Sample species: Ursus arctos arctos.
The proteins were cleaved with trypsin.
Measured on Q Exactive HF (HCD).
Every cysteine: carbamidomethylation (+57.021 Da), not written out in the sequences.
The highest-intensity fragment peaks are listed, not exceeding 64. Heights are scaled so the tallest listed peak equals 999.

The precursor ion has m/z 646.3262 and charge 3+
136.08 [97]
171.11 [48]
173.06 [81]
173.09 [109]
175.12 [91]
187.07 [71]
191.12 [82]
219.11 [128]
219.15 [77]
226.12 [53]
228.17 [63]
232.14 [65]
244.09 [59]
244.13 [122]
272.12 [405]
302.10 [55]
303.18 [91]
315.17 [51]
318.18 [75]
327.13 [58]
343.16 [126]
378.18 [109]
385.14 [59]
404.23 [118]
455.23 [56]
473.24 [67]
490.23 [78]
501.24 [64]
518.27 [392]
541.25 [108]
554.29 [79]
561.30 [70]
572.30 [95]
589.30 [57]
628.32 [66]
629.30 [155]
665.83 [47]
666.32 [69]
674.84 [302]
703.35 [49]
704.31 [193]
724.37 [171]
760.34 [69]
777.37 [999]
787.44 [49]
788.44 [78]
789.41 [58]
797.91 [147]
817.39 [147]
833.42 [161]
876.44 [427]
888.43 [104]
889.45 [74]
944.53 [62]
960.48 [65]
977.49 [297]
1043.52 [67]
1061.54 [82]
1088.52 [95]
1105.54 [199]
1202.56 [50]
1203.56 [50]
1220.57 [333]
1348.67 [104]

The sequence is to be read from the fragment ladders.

Taking the precursor at m/z 646.3262 with its charge of 3+, we get a neutral mass of 1935.957 Da.

y series, C-terminal end first, starting from the mass of water plus a proton (19.018):
y1 175.12: +156.10 = R
y2 232.14: +57.02 = G
y3 303.18: +71.04 = A
y4 404.23: +101.05 = T
y5 518.27: +114.04 = N
y7 777.37: +259.10 = a gap that could be C(+57.02) + V, or M + Q
y8 876.44: +99.07 = V
y9 977.49: +101.05 = T
y10 1105.54: +128.05 = Q
y11 1220.57: +115.03 = D
y12 1348.67: +128.10 = K
MH+ exceeds the last y ion by 588.29, corresponding to a gap of unknown composition

With a proton (1.007) as the starting point, the b ladder from the N-terminus reads:
b2 173.06: +172.05 = a gap that could be D + G
b3 272.12: +99.06 = V
b4 343.16: +71.04 = A
b5 490.23: +147.07 = F
b6 589.30: +99.07 = V
b 960.48: +371.18 = a gap of unknown composition
b 1061.54: +101.06 = T

That gives <172.05>VAFVKDQTV<259.10>NTAGR; these steps do not settle the rest.

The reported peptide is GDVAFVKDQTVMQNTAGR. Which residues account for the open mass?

GD weighs 172.048, for the gap of 172.05.
MQ weighs 259.099, for the gap of 259.10.
The peptide's calculated mass is 1935.947 Da.

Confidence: near certain
Explained peaks: y1 at 175.12, y2 at 232.14, y3 at 303.18, y4 at 404.23, y5 at 518.27, y7 at 777.37, y8 at 876.44, y9 at 977.49, y10 at 1105.54, y11 at 1220.57, y12 at 1348.67, y12++ at 674.84, y13++ at 724.37, y14++ at 797.91, y15++ at 833.42, b2 at 173.06, b3 at 272.12, b4 at 343.16, b5 at 490.23, b6 at 589.30, b9 at 960.48, b10 at 1061.54, y5-NH3 at 501.24, y6-H2O at 628.32, y6-NH3 at 629.30, y7-NH3 at 760.34, y10-NH3 at 1088.52, y11-H2O at 1202.56, y12-H2O++ at 665.83, y12-NH3++ at 666.32, b10-H2O at 1043.52, a3 at 244.13, a4 at 315.17, a6 at 561.30, int. VA at 171.11, int. TA at 173.09, int. AF-CO at 191.12, int. AF at 219.11, int. VK at 228.17, int. DQ at 244.09, int. VAF at 318.18, int. KDQT at 473.24, y11-H2O 13C at 1203.56